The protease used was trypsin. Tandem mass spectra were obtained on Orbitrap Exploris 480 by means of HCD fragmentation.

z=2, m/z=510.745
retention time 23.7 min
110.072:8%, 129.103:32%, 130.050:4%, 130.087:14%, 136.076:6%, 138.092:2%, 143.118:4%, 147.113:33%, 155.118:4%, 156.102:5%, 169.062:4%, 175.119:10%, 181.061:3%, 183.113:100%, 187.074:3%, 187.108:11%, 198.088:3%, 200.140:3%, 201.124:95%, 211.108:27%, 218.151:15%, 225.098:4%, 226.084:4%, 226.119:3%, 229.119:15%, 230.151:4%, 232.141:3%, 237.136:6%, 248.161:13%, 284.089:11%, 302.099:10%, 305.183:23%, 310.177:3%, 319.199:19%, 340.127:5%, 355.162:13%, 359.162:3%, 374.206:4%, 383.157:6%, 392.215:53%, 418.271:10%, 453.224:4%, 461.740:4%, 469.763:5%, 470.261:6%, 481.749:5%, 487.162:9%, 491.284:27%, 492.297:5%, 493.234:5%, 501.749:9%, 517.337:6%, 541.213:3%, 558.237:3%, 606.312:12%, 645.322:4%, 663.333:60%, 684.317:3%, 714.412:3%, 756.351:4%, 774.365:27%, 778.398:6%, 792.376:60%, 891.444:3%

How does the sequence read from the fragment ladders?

For precursor m/z 510.745 and charge 2+: neutral mass 1019.475 Da.

y series (read from the C-terminus; start 19.018, water plus a proton):
y1 147.113: +128.095 = K
y2 218.151: +71.038 = A
y3 305.183: +87.032 = S
y4 392.215: +87.032 = S
y5 491.284: +99.069 = V
y6 606.312: +115.028 = D
y7 663.333: +57.021 = G
y8 792.376: +129.043 = E
y9 891.444: +99.068 = V
Interval from the last y ion to the full peptide (MH+): 129.04 = E

Match = EVEGDVSSAK, mass (calc.) = 1019.477 Da.

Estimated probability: 99%
Explained peaks: 201.124 [a2] | 663.333 [y7] | 792.376 [y8] | 392.215 [y4] | 147.113 [y1] | 129.103 [y1-H2O] | 211.108 [b2-H2O] | 491.284 [y5] | 774.365 [y8-H2O] | 305.183 [y3] | 229.119 [b2] | 218.151 [y2] | 130.087 [y1-NH3] | 606.312 [y6] | 187.108 [internal VS] | 284.089 [internal EGD-H2O] | 302.099 [internal EGD] | 169.062 [internal EG-H2O] | 374.206 [y4-H2O] | 645.322 [y7-H2O] | 187.074 [internal EG] | 891.444 [y9] | 200.140 [y2-H2O]